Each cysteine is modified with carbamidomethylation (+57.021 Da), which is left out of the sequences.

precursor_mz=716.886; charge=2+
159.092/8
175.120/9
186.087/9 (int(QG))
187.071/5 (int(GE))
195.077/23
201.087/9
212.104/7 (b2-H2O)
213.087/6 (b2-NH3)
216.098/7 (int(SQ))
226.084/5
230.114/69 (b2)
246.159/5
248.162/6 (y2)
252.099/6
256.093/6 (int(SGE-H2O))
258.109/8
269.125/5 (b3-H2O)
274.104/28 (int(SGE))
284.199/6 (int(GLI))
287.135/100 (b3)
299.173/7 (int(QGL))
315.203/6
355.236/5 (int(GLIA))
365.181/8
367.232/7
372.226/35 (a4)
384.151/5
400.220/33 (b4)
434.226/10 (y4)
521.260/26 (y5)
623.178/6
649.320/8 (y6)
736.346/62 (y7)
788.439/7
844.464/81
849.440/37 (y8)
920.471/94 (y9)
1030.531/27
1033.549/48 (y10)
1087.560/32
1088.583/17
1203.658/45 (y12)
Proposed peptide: TQGLIAISQSGETK [confident]
Modifications: none
Matched intensity: 71%
Bond coverage: 10 of 13
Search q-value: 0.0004
Observed mass: 1431.757 Da
Residues whose order the peaks leave open: T1-Q2, G11-E12, T13-K14

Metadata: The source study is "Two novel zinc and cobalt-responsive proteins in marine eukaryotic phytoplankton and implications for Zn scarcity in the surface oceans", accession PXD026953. Experimental condition: organism: Thalassiosira pseudonana; strain: CCMP1335; material: whole cells; treatment: cobalt added (no zinc); time: log phase; medium: EDTA-buffered trace metal seawater medium. The peptides come from proteins digested with trypsin. The instrument used was Q Exactive.